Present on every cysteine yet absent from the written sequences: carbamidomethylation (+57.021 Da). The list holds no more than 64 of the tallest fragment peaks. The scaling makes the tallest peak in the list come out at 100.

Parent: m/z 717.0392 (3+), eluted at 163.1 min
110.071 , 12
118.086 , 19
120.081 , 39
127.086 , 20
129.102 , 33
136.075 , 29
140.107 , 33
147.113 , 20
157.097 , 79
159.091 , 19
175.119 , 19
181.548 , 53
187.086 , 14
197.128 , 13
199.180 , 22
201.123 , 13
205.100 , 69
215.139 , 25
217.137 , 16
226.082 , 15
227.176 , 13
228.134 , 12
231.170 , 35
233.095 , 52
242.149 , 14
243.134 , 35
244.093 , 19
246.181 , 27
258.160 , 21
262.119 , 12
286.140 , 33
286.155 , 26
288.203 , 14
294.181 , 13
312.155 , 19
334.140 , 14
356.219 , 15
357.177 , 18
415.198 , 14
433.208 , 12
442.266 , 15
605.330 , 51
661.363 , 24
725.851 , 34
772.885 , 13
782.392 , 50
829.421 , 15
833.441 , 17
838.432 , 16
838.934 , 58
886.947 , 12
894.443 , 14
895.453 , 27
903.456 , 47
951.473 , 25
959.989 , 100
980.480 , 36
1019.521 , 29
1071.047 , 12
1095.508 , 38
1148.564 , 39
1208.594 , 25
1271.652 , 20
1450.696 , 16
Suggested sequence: VGEFSGAN[Deamidated]KEKLEATINELV [fair, 80%]
Observed mass: 2148.096 Da
Peaks accounted for: 118.086 y(1), 231.170 y(2), 157.097 b(2), 286.140 b(3), 433.208 b(4), 1148.564 b(11), 838.432 b(16)++, 895.453 b(17)++, 415.198 b(4)-H2O, 772.885 b(15)-H2O++, 829.421 b(16)-H2O++, 129.102 a(2), 244.093 internal GAN[Deamidated], 334.140 internal GEF, 357.177 internal INE, 442.266 internal KLEA, 120.081 imm F

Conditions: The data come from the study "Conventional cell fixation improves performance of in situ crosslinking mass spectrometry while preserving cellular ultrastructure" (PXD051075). Species listed for the study: Escherichia coli and Homo sapiens. Sample details: strain: A549; material: cells; treatment: no fixation; dose: 1 mM labeling reagent; time: 30 min labeling; medium: Ham's F-12K with 10% FBS. Cleavage enzyme: trypsin. Measured on Orbitrap Eclipse (HCD).